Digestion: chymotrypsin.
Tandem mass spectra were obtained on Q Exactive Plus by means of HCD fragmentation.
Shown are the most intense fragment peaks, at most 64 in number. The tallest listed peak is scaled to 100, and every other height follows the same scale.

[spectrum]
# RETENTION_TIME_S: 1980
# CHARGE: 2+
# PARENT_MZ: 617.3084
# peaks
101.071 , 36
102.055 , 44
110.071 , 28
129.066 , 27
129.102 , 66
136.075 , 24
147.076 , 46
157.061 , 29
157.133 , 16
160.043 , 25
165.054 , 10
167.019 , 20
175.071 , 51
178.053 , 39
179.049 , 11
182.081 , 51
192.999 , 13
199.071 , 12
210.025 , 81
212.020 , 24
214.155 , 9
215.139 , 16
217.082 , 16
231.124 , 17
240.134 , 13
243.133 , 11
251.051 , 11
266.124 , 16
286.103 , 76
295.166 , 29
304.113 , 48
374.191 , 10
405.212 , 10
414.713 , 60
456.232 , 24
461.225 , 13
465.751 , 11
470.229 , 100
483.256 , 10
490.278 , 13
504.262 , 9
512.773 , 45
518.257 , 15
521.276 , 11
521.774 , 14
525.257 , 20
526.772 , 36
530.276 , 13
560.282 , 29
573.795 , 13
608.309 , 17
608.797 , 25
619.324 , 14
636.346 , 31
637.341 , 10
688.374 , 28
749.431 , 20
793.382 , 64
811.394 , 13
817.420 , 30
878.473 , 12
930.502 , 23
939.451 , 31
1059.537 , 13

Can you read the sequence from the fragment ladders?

The precursor's neutral mass is 1232.602 Da, given m/z 617.3084 and charge 2+.

y series, C-terminal end first, starting from the mass of water plus a proton (19.018):
y1 182.081: +163.063 = Y
y2 295.166: +113.085 = L/I
y4 560.282: +265.116 = a mass that would fit H + Q
y5 688.374: +128.092 = K
y6 817.420: +129.046 = E
y7 930.502: +113.082 = L/I
y8 1059.537: +129.035 = E
From: last y ion; to: whole peptide (MH+); difference: 174.07 = perhaps S + S

b series from the N-terminal end, starting value H+ (1.007):
b2 175.071: +174.064 = perhaps S + S
b3 304.113: +129.042 = E
b? 811.394: +507.281 = a stretch that the mass alone does not identify
b? 939.451: +128.057 = Q
MH+ - H2O - last b ion: 276.15 = a mass that would fit L/I + Y

Between the cleavages of b 811.394 and y 560.282, by the precursor mass: 137.06 = H

Reading, N- to C-terminus: (174.064 Da)ELEKHQLY (unresolved stretches are given as masses). Mass does not tell L from I, so L stands for either.

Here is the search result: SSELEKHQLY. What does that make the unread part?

Gap 174.064 -> SS (174.064)
Total: 1232.604 Da calculated, 1232.602 Da from the precursor.

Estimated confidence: 0.99
Marked peaks: 470.229 -> b8^2+ | 286.103 -> b3-18 | 793.382 -> b7-18 | 175.071 -> b2 | 182.081 -> y1 | 304.113 -> b3 | 147.076 -> a2 | 102.055 -> imm E | 101.071 -> imm Q | 526.772 -> b9^2+ | 939.451 -> b8 | 817.420 -> y6 | 157.061 -> b2-18 | 560.282 -> y4 | 295.166 -> y2 | 688.374 -> y5 | 110.071 -> imm H | 608.797 -> precursor-17^2+ | 136.075 -> imm Y | 930.502 -> y7 | 608.309 -> precursor-18^2+ | 215.139 -> int EL-28 | 266.124 -> int HQ | 217.082 -> int SE | 518.257 -> b9-17^2+ | 521.774 -> y8-18^2+ isotope | 573.795 -> y9^2+ | 530.276 -> y8^2+ | 1059.537 -> y8 | 461.225 -> b8-18^2+ | 811.394 -> b7 | 199.071 -> int SE-18 | 243.133 -> int EL | 521.276 -> y8-18^2+ | 465.751 -> y7^2+ | 405.212 -> y3-18